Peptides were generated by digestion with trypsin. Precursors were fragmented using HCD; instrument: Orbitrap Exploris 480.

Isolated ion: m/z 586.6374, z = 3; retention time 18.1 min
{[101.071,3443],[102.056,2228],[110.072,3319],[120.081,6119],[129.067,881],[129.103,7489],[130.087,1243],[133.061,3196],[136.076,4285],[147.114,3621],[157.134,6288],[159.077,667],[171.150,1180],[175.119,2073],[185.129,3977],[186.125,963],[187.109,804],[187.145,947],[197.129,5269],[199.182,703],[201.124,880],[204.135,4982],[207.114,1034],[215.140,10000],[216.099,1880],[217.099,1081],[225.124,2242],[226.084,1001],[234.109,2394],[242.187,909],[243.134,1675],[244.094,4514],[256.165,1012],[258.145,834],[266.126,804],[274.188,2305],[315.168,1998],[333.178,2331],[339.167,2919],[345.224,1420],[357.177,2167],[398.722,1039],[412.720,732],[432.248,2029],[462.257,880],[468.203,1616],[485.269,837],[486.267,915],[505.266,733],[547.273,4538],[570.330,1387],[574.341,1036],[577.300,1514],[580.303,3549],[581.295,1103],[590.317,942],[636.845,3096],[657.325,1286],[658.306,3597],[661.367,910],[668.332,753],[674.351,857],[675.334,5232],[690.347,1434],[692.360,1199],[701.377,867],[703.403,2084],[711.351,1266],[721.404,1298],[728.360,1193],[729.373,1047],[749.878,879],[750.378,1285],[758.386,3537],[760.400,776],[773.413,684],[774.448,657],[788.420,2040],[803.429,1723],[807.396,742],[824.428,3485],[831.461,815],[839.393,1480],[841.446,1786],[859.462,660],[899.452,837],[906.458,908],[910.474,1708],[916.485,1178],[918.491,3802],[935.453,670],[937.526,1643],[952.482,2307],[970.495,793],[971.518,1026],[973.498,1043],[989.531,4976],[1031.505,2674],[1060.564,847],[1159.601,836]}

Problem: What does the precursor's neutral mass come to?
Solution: 1756.890 Da, i.e. (m/z − 1.00728) × 3.

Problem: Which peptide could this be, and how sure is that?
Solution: ELNELKDQIQDVEGK (confidence 99%)

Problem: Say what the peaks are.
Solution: 101.071 (immonium Q), 102.056 (a1), 129.103 (y1-H2O), 130.087 (y1-NH3), 147.114 (y1), 186.125 (y2-H2O), 187.109 (y2-NH3), 204.135 (y2), 215.140 (a2), 216.099 (NE-CO internal), 225.124 (b2-H2O), 226.084 (NE-H2O internal), 242.187 (LK internal), 243.134 (b2), 244.094 (NE internal), 315.168 (y3-H2O), 333.178 (y3), 339.167 (b3-H2O), 357.177 (b3), 432.248 (y4), 547.273 (y5), 580.303 (y10++), 581.295 (b5-H2O), 636.845 (y11++), 657.325 (y6-H2O), 658.306 (y6-NH3), 675.334 (y6), 692.360 (y12-H2O++), 749.878 (y13-NH3++), 750.378 (y13-NH3++ iso1), 758.386 (y13++), 788.420 (y7), 824.428 (b7-H2O), 899.452 (y8-NH3), 916.485 (y8), 952.482 (b8-H2O), 970.495 (b8), 1031.505 (y9), 1159.601 (y10)

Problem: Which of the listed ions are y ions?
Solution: y1, y2, y3, y4, y5, y6, y7, y8, y9, y10, y11 and y13.

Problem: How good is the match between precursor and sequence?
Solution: theoretical_mz=586.6354; error=+3.4 ppm.

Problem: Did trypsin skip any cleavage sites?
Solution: 1, located after K6.

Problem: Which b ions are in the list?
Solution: b2, b3 and b8.